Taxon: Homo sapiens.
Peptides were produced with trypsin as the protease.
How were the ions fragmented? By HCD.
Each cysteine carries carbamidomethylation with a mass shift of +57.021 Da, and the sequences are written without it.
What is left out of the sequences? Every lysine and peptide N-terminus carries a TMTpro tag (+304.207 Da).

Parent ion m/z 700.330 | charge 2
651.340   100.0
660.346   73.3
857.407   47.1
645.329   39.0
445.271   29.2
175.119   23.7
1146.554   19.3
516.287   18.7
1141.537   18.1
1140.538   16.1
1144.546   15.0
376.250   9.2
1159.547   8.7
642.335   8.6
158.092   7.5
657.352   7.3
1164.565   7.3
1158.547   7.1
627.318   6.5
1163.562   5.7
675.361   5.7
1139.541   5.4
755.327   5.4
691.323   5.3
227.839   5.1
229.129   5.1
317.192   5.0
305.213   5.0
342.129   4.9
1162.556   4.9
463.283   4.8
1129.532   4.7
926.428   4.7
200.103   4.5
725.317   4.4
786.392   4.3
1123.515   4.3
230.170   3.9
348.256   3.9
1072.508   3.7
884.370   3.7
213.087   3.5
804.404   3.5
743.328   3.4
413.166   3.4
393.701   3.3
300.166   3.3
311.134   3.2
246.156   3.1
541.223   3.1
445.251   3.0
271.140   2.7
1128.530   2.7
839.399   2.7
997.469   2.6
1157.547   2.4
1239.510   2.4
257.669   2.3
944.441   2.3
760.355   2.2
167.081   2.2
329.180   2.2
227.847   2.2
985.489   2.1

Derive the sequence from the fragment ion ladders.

With a charge of 2+, the precursor at m/z 700.330 amounts to 1398.645 Da as a neutral molecule.

Stepping through the y ions from the C-terminus, beginning from water plus a proton (19.018):
y1 175.119: +156.101 = R
y2 246.156: +71.037 = A
y3 317.192: +71.036 = A
y4 445.251: +128.059 = Q
y5 516.287: +71.036 = A
y6 645.329: +129.042 = E
y7 760.355: +115.026 = D
y8 857.407: +97.052 = P
Final y -> MH+: 542.25 = an unassigned stretch

Starting from a proton (1.007), the b series reads from the N-terminus:
b1 376.250: +375.243 = A with the terminal +304.21
b ion 755.327: +379.077 = an unassigned stretch
b ion 884.370: +129.043 = E

Between the cleavages of b 376.250 and y 857.407, by the precursor mass: 167.00 = S(+79.97)

Sequence matched: AS(ph)PDEAQAAR (theoretical mass 1398.647 Da).

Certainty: 0.99
Assignments: y1 = 175.119 | y2 = 246.156 | y3 = 317.192 | y4 = 445.251 | y5 = 516.287 | y6 = 645.329 | y7 = 760.355 | y8 = 857.407 | b1 = 376.250 | b4 = 755.327 | b5 = 884.370 | y1-NH3 = 158.092 | y2-NH3 = 229.129 | y3-NH3 = 300.166 | y6-H2O = 627.318 | y7-NH3 = 743.328 | y8-H2O = 839.399 | y9-H3PO4 = 926.428 | b2-H3PO4 = 445.271 | b4-H3PO4 = 657.352 | b5-H3PO4 = 786.392 | b7-H3PO4 = 985.489 | a1 = 348.256 | p-H3PO4²⁺ = 651.340 | p-H2O²⁺ = 691.323 | internal AQ = 200.103 | internal PD = 213.087 | internal AQA = 271.140 | internal PDE = 342.129 | internal PDEA = 413.166 | internal PDEAQ = 541.223 | tag ion = 305.213